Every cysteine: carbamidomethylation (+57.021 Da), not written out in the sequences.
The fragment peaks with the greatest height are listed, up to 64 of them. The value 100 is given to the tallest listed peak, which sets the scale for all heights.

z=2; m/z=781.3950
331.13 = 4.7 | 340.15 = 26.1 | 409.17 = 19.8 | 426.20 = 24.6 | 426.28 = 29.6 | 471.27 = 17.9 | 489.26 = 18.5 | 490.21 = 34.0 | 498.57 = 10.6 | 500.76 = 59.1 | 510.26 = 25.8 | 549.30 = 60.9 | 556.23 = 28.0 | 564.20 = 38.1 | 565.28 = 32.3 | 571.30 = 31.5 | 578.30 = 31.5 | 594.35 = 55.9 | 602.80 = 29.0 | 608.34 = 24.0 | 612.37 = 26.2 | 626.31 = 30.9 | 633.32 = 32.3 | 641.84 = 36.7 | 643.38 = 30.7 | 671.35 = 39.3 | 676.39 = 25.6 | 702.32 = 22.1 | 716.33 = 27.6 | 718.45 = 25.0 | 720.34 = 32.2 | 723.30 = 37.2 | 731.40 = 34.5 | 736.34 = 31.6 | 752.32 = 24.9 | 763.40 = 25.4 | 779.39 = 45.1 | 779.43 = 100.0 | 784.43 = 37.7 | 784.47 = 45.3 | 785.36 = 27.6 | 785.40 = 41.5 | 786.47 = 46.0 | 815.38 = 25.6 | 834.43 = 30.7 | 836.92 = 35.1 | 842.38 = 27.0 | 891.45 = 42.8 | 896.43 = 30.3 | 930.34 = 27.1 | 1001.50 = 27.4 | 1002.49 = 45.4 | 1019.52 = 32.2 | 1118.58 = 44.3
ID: NIESVQGADVYPAAK [0.90]
PTMs: none
Calculated monoisotopic mass: 1560.7784 Da
Mass error: -1.9 ppm
Matched intensity: 24%
Cleavages seen: 6 of 14
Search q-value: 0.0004
Precursor neutral mass: 1560.775 Da
Annotated peaks:
549.30	y5
763.40	y7 +DV
834.43	y8 +A
891.45	y9 +G
1019.52	y10 +Q
510.26	y10++
1118.58	y11 +V
671.35	b6
1001.50	y10-H2O
1002.49	y10-NH3
340.15	b3-NH3
426.20	b4-H2O

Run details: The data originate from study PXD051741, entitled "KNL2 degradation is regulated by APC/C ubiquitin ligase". Sample origin: Arabidopsis thaliana. Conditions of this sample: extract: IgG bead affinity purification, in-gel tryptic digest. Protein digestion was performed with trypsin. Recorded on maXis.